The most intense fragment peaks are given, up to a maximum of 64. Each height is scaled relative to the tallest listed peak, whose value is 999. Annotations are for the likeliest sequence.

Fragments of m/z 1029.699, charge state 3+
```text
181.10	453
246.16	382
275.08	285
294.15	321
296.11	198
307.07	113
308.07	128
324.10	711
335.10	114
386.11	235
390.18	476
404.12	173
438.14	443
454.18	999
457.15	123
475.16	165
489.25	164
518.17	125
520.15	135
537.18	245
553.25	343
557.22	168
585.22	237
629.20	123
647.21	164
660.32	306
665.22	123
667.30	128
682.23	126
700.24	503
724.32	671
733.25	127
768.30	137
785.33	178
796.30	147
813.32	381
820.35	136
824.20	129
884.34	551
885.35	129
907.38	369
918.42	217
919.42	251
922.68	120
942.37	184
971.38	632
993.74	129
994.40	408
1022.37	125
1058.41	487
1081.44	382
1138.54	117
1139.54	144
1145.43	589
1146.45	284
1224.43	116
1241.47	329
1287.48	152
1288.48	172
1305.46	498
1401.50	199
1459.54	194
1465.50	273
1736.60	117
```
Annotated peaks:
y(2) 294.15
y(3) 454.18
y(4) 553.25
y(5) 667.30
y(6) 724.32
y(7) 884.34
y(8) 971.38
y(9) 1058.41
y(10) 1145.43
y(11) 1305.46
y(12) 1465.50
y(12)^2 733.25
b(2) 324.10
b(3) 438.14
b(4) 585.22
b(5) 700.24
b(6) 813.32
b(7) 942.37
b(10) 1287.48
b(12) 1459.54
y(3)-CH4SO 390.18
y(4)-CH4SO 489.25
y(6)-CH4SO 660.32
y(8)-CH4SO 907.38
y(9)-CH4SO 994.40
y(10)-CH4SO 1081.44
y(11)-CH4SO 1241.47
y(12)-CH4SO 1401.50
y(15)-CH4SO 1736.60
b(5)-H2O 682.23
b(6)-NH3 796.30
a(2) 296.11
a(4) 557.22
a(6) 785.33
int(C[+57.0215]N) 275.08
int(C[+57.0215]M[+15.9949]) 308.07
int(C[+57.0215]SS) 335.10
int(EC[+57.0215]N-H2O) 386.11
int(EC[+57.0215]N) 404.12
int(EC[+57.0215]NA) 475.16
int(C[+57.0215]NFD) 537.18
b(10)+i 1288.48
Candidates, best first:
- YC[+57.0215]NFDIEC[+57.0215]NAGDYC[+57.0215]C[+57.0215]SSSC[+57.0215]GNVC[+57.0215]M[+15.9949]K [near certain]
Calculated mass: 3086.0738 Da
Bonds covered: 19 of 24
Measured neutral mass: 3086.075 Da
Stretches of unproven order: Y1-C2, C8-A10, G11-D12, M24-K25

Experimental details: Species of origin: Mustela nigripes. Experimental condition: material: semen (pooled by diet group); method: C18 nanoLC 60 min, Orbitrap Exploris 480, data-dependent acquisition. Proteolytic enzyme: trypsin.